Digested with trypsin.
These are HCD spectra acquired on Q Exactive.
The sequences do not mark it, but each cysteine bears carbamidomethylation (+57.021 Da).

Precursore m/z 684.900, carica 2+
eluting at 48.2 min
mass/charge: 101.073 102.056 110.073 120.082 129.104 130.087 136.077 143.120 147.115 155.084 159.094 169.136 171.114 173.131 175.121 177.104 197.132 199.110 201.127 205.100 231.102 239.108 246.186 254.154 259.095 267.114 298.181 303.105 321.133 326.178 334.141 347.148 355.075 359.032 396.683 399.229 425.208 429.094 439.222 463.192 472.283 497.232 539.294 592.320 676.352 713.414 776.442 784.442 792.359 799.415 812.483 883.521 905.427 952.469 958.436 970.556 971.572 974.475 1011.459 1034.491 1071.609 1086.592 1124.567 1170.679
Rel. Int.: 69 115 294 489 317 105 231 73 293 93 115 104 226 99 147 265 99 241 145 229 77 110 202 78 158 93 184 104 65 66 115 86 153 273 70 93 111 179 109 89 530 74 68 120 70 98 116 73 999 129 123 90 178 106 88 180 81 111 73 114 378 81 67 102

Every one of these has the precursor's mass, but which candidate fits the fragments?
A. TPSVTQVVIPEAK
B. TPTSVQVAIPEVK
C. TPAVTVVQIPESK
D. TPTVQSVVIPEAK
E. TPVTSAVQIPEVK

E = TPVTSAVQIPEVK. Matches among the b and y ions: 4 for A, 6 for B, 3 for C, 5 for D and 12 for E.

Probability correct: 99%
Fragment assignments: immonium Q = 101.073; immonium E = 102.056; y1-H2O = 129.104; y1-NH3 = 130.087; y1 = 147.115; a2 = 171.114; b2 = 199.110; y2 = 246.186; b3 = 298.181; b4 = 399.229; y4 = 472.283; b6-H2O = 539.294; y6 = 713.414; b8 = 784.442; y7 = 812.483; y8 = 883.521; y9 = 970.556; y10 = 1071.609; y11 = 1170.679